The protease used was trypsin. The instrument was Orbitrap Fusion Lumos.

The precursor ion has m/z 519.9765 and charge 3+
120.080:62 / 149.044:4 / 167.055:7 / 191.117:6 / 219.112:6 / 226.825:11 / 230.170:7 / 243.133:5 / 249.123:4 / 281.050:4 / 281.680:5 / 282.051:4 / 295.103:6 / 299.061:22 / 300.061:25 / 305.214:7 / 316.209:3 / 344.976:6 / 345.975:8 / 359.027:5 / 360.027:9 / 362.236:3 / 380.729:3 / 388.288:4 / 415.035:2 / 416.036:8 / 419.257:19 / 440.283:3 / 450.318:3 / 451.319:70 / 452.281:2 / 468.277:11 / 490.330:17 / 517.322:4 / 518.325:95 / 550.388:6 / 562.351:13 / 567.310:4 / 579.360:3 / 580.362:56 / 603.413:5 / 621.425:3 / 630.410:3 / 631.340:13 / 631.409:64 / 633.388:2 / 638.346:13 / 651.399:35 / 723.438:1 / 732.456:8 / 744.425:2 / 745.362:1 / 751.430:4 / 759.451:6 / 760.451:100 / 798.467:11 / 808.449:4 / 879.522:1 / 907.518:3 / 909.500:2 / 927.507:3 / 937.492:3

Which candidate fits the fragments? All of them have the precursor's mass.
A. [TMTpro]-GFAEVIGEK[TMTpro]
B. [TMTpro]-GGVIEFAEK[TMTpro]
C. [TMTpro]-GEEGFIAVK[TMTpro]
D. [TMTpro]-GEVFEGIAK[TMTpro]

Candidate B.

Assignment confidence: 99%
Fragment annotation: {"760.45": "b(5)+", "518.33": "b(3)+", "451.32": "y(1)+", "631.41": "b(4)+", "120.08": "imm F", "580.36": "y(2)+", "651.40": "y(3)+", "419.26": "b(2)+", "490.33": "a(3)+", "562.35": "y(2)-H2O+", "798.47": "y(4)+", "732.46": "a(5)+", "305.21": "intact tag", "191.12": "int. FA-CO", "219.11": "int. FA", "603.41": "a(4)+", "243.13": "int. IE", "281.68": "y(2)-H2O++", "907.52": "b(6)+", "362.24": "b(1)+", "927.51": "y(5)+", "633.39": "y(3)-H2O+", "909.50": "y(5)-H2O+", "879.52": "a(6)+"}